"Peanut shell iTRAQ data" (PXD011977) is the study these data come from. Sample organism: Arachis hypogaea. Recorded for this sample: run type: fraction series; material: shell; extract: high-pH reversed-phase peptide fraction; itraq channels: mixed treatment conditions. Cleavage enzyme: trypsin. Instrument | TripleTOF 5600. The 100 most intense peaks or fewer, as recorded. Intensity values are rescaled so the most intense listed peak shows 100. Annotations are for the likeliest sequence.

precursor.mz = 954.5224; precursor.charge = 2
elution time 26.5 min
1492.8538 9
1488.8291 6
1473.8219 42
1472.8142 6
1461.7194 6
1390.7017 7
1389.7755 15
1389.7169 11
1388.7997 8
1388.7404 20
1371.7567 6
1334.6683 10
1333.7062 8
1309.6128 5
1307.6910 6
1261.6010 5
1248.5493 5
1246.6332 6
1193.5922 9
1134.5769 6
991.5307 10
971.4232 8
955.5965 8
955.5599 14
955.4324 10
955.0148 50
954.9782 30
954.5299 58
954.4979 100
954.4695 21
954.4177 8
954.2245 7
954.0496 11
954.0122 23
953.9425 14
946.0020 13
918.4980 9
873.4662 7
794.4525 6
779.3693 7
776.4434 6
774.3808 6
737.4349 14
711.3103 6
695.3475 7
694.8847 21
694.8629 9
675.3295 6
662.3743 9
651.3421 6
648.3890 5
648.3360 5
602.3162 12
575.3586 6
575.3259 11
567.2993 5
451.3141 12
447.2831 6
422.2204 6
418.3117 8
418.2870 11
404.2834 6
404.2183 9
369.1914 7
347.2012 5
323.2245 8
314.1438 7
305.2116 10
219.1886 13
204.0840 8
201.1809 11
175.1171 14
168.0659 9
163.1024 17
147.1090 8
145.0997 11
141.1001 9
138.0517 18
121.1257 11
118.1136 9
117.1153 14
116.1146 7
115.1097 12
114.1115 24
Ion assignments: 114.1115: reporter ion, 115.1097: reporter ion, 116.1146: reporter ion, 117.1153: reporter ion, 118.1136: reporter ion, 175.1171: y1, 305.2116: whole tag, 404.2183: y3, 447.2831: b2, 602.3162: y5, 662.3743: b4, 946.0020: precursor-NH3++, 954.4979: precursor++, 991.5307: b7, 1193.5922: b9, 1246.6332: y11, 1461.7194: y13
Leading candidate: [+304.2054]-AAQSLTDAMIPTTQR
How sure: 99%
Modifications: an iTRAQ 8-plex tag on the N-terminus
Elemental formula: C73[13C]7H138N23[15N]O27S
Calculated monoisotopic mass: 1907.0089 Da
Matched intensity: 26%
Bond coverage: 7 of 14
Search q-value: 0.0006
Neutral mass: 1907.030 Da